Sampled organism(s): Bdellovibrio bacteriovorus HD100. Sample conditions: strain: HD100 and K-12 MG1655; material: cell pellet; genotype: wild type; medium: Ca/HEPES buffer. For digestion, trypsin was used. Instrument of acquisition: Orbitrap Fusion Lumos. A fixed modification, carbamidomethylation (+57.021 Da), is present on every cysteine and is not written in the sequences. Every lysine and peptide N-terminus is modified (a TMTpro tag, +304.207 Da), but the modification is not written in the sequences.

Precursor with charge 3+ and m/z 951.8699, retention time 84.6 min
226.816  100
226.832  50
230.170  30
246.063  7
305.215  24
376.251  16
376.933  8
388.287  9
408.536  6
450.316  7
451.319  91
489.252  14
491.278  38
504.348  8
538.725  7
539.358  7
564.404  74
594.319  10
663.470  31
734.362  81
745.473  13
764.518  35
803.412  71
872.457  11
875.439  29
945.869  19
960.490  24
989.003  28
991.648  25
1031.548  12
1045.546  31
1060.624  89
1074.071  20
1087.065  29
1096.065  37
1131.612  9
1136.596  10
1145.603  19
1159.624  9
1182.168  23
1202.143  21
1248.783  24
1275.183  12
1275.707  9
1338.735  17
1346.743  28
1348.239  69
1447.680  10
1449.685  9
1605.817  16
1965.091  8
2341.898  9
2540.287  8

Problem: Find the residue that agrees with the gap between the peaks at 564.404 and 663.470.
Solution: The interval measures 99.066 and matches valine (V), residue mass 99.068.

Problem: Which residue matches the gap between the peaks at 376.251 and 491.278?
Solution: The spacing comes out at 115.027. That corresponds to aspartate (D), residue mass 115.027.

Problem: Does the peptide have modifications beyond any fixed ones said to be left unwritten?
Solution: No, there is none to report.

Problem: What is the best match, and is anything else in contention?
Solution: ADQDSRPIGVFDSGIGGLTVLK [near certain, 99%]

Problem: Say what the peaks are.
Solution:
whole tag 305.215
b1 376.251
y1 451.319
b6++ 489.252
b2 491.278
y2 564.404
b8++ 594.319
y3 663.470
b4 734.362
y4 764.518
b12++ 803.412
b14++ 875.439
p-H2O+++ 945.869
b16++ 960.490
b17++ 989.003
y7 991.648
b18++ 1045.546
y18++ 1060.624
b19-H2O++ 1087.065
b19++ 1096.065
b20-H2O++ 1136.596
b20++ 1145.603
y20++ 1182.168
b21++ 1202.143
y10 1248.783
b12 1605.817